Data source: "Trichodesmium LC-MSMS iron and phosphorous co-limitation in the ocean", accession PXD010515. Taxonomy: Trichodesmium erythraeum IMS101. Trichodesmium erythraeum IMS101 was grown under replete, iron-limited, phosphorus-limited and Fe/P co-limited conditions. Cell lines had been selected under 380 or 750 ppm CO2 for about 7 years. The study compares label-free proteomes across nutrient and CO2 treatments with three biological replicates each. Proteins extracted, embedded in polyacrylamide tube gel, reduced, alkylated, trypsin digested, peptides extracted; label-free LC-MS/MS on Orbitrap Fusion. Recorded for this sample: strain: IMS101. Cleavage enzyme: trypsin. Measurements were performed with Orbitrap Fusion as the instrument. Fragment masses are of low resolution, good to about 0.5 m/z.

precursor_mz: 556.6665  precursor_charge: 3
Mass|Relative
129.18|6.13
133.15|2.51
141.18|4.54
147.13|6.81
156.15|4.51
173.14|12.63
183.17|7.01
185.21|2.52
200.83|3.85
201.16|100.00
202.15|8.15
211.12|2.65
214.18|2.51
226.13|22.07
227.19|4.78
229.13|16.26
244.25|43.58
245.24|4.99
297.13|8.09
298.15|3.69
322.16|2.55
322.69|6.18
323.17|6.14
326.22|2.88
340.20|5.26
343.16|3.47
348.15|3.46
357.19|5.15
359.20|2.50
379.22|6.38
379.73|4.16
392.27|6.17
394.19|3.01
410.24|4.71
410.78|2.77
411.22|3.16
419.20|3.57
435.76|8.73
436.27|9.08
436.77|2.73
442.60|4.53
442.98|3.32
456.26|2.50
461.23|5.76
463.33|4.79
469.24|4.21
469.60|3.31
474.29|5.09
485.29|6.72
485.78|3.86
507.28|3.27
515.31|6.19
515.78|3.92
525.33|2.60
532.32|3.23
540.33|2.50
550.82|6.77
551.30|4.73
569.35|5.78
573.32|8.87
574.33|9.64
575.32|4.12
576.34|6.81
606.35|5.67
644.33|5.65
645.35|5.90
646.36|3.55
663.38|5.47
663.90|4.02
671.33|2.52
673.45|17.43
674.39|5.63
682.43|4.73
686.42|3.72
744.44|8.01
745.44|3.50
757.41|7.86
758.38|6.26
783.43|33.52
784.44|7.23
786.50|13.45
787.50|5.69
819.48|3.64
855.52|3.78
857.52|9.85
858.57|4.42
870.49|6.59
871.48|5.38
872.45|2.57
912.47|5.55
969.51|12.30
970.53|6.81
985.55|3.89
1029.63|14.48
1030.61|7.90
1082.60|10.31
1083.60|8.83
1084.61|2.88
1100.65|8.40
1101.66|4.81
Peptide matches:
* DINPQAPIHILVIPK: 99%
PTMs: none; Molecular formula: C78H130N20O20; Monoisotopic mass: 1666.9770 Da; Precursor mass error: +0.4 ppm; From protein: Histidine triad (HIT) protein (Tery_4764, Q10VK6); Organism: Trichodesmium erythraeum; Neutral mass: 1666.978 Da
Fragment ions:
- y1, 147.13
- a2, 201.16
- y2-H2O, 226.13
- b2, 229.13
- y2, 244.25
- b3, 343.16
- y3, 357.19
- y4, 456.26
- y5, 569.35
- y6, 682.43
- y7, 819.48
- b9-NH3, 969.51
- b9-NH3 iso1, 970.53
- y9, 1029.63
- y9 iso1, 1030.61
- y10, 1100.65
- y10 iso1, 1101.66